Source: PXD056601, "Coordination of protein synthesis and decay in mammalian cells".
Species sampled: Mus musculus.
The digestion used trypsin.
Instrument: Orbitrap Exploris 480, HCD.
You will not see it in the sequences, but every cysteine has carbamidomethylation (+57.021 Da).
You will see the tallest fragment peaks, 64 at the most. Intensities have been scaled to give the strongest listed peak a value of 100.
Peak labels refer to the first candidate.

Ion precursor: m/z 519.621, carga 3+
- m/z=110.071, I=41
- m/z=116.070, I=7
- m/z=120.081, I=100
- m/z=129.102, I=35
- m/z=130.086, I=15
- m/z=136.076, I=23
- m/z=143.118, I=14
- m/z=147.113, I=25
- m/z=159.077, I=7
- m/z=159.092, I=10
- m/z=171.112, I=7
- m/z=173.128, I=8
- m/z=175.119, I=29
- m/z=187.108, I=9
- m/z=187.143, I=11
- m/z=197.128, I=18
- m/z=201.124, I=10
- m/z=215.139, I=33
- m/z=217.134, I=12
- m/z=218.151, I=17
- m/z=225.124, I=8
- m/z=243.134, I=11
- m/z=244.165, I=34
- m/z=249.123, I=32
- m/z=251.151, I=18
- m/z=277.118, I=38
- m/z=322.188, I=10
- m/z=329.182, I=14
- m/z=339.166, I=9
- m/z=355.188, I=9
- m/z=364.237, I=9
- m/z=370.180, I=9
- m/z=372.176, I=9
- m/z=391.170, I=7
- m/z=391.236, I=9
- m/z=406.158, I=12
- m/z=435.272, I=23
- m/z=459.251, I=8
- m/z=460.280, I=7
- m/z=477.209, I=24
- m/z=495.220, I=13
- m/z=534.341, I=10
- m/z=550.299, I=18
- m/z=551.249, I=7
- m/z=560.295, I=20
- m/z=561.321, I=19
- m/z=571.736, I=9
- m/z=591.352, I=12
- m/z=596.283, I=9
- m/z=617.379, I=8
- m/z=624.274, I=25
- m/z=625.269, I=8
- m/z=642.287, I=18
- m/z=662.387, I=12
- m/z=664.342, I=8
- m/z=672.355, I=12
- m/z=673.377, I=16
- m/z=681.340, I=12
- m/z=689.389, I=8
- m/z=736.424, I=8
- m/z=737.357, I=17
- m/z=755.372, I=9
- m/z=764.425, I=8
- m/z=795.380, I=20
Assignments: Imm-H at 110.071, Imm-F at 120.081, y1-H2O at 129.102, y1-NH3 at 130.086, y1 at 147.113, y2 at 244.165, b2 at 251.151, internal HLA at 322.188, b3 at 364.237, y3 at 391.236, b4 at 435.272, b5 at 534.341, y5 at 591.352, b6-H2O at 617.379, y6 at 662.387, b7 at 764.425
Hits: {"IHLAVTEMASLFPK": "99%"}
Formula: C72H117N17O19S
Intensity explained: 36%
Protein match: ARF GTPase-activating protein GIT1 (Git1, Q68FF6)
Residues: 687-700
Taxon: Mus musculus
Stretches of unproven order: I1-H2, T6-E7, S10-L11
Probable co-eluting peptide: EDIHFILQTLEAK [z=3] - y2 at 218.151, y4 at 460.280, b4 at 495.220, y5 at 561.321, b5 at 642.287, b6 at 755.372